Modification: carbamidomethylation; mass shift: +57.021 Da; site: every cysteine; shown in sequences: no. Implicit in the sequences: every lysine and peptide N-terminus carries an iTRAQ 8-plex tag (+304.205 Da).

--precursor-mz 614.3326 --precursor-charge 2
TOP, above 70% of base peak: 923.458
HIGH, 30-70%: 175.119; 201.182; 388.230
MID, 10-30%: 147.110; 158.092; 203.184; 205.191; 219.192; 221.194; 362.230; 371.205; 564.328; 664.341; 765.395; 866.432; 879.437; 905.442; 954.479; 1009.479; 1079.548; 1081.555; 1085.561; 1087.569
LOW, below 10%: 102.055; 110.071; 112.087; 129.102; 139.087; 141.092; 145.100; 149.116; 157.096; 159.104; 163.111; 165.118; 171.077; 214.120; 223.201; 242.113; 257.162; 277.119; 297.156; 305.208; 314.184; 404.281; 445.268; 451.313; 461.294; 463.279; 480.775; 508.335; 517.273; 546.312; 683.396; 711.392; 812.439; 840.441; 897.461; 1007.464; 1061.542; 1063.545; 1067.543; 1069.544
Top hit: GTTFEGGVR (high)
Modifications: only the fixed ones; Bond coverage: 8 of 8; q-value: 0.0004; Observed mass: 1226.651 Da
Interpreted peaks: 175.12: y(1); 388.23: y(4); 517.27: y(5); 664.34: y(6); 765.40: y(7); 866.43: y(8); 362.23: b(1); 463.28: b(2); 564.33: b(3); 711.39: b(4); 840.44: b(5); 897.46: b(6); 954.48: b(7); 158.09: y(1)-NH3; 257.16: y(2)-NH3; 314.18: y(3)-NH3; 371.21: y(4)-NH3; 445.27: b(2)-H2O; 546.31: b(3)-H2O; 879.44: b(6)-H2O; 214.12: GGV internal; 102.06: imm(E); 112.09: imm(R-NH3)

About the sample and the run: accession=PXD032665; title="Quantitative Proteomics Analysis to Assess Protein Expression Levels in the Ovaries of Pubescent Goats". Origin (species): Capra hircus. Sample conditions: strain: Anhui white goat; material: ovary; itraq mix: prepubertal and pubertal ovaries. Proteins were digested with trypsin. Mass spectrometer: Q Exactive HF.